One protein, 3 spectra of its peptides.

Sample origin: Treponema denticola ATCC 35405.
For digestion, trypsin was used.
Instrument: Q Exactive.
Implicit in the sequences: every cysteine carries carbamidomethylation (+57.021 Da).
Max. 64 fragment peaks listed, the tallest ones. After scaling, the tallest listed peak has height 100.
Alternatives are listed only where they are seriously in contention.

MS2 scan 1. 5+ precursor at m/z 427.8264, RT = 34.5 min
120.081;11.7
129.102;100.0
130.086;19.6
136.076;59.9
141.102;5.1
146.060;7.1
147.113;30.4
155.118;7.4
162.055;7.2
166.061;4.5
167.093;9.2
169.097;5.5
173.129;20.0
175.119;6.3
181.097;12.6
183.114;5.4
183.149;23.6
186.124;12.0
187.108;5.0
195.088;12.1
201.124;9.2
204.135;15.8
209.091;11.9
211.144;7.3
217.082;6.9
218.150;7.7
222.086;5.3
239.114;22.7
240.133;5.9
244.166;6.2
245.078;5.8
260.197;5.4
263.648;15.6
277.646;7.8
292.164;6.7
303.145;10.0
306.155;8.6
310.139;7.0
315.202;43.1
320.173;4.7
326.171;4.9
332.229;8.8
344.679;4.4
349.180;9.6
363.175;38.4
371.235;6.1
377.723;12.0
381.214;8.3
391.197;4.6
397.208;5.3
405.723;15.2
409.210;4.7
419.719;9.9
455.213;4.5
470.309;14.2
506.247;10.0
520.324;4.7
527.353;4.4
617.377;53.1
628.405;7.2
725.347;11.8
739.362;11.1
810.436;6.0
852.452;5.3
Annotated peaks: 147.11 y1, 204.14 y2, 332.23 y3, 739.36 y6, 852.45 y7, 320.17 b2, 277.65 b4^2, 306.16 b5^2, 725.35 b6, 363.18 b6^2, 419.72 b7^2, 129.10 y1-H2O, 130.09 y1-NH3, 186.12 y2-H2O, 187.11 y2-NH3, 315.20 y3-NH3, 303.15 b2-NH3, 326.17 internal PID, 391.20 internal NIY, 455.21 internal PIDE, 136.08 imm(Y)
Sequence: YRPHGNIYGKPIDEYKGK (0.99)

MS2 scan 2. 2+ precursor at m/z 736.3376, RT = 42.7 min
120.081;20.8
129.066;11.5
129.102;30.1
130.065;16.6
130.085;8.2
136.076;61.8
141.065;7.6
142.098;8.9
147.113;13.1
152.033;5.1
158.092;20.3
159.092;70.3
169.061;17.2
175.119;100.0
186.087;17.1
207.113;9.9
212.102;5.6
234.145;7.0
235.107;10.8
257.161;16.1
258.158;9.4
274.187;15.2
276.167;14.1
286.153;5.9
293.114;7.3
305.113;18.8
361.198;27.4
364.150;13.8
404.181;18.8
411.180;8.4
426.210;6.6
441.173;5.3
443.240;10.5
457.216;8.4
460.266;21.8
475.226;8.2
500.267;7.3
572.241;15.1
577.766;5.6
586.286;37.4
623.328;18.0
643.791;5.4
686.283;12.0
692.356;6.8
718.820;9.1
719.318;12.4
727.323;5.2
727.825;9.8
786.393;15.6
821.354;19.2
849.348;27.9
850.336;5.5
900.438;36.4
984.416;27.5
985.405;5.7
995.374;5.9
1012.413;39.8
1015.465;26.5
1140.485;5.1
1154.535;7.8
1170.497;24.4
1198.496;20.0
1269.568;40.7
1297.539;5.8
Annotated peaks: 175.12 y1, 274.19 y2, 460.27 y3, 623.33 y4, 786.39 y5, 900.44 y6, 1015.47 y7, 586.29 y8^2, 186.09 b2, 457.22 b4, 572.24 b5, 686.28 b6, 849.35 b7, 1012.41 b8, 1198.50 b9, 257.16 y2-NH3, 443.24 y3-NH3, 1154.54 y8-NH3, 1269.57 y9-NH3, 169.06 b2-NH3, 158.09 a2, 821.35 a7, 984.42 a8, 1170.50 a9, 727.83 p-NH3^2, 258.16 internal WV-CO, 286.15 internal WV, 136.08 imm(Y), 159.09 imm(W)
Sequence: GQDRDNYYWVR (0.99)

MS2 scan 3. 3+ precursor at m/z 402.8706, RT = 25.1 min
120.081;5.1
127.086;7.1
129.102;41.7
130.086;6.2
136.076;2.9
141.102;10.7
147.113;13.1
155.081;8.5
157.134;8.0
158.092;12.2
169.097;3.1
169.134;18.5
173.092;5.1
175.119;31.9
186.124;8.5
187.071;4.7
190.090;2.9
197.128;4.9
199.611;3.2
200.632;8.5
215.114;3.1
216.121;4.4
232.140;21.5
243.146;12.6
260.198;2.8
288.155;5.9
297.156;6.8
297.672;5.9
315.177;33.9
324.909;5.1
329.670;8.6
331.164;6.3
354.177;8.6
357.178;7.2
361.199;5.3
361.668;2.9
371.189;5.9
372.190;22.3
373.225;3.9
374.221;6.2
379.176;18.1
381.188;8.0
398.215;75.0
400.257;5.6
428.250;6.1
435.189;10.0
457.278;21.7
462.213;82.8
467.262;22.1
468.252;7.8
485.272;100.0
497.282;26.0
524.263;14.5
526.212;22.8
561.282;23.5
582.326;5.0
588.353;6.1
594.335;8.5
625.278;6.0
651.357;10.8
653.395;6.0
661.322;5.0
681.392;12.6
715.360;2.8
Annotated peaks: 175.12 y1, 232.14 y2, 379.18 y3, 190.09 y3^2, 526.21 y4, 625.28 y5, 361.67 y6^2, 186.12 b2, 428.25 b4, 485.27 b5, 582.33 b6, 681.39 b7, 158.09 y1-NH3, 215.11 y2-NH3, 315.18 y3-CH4SO, 462.21 y4-CH4SO, 561.28 y5-CH4SO, 329.67 y6-CH4SO^2, 715.36 y7-CH4SO, 169.10 b2-NH3, 297.16 b3-H2O, 467.26 b5-H2O, 400.26 a4, 457.28 a5, 653.40 a7, 357.18 internal GEIG
Sequence: KGEIGPVM(+15.99)M(+15.99)GR (0.99)

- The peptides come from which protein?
  Urocanate hydratase (hutU, Q73JG9).

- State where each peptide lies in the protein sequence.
  YRPHGNIYGKPIDEYKGK (82-99), GQDRDNYYWVR (482-492), KGEIGPVMMGR (528-538).

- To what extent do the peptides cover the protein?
  The protein has 674 residues and they cover 40 of them (6%).